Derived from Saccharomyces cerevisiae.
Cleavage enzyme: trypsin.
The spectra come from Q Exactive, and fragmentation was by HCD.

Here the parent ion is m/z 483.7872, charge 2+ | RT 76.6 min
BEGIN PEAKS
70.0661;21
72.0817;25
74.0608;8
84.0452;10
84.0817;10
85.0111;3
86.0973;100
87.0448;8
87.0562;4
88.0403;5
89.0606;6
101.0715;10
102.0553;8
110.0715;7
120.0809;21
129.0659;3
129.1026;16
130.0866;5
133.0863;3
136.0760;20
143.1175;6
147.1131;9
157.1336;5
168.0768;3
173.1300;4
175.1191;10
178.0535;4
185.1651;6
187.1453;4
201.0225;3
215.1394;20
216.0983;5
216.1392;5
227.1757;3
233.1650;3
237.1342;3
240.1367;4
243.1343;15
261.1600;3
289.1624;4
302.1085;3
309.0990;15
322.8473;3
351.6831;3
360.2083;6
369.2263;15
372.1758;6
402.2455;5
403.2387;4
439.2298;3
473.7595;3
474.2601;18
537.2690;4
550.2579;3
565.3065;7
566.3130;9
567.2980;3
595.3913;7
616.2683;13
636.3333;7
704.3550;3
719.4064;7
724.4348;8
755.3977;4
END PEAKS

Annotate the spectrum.
175.1191: y1 +R | 369.2263: y3 +PP | 595.3913: y5 +IL | 724.4348: y6 +E | 243.1343: b2 +LE | 372.1758: b3 +E | 215.1394: a2 | 70.0661: imm. P | 84.0452: imm. E-H2O | 86.0973: imm. L/I | 102.0553: imm. E

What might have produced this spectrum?
LEEILPPR, 90%

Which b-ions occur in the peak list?
b2 and b3.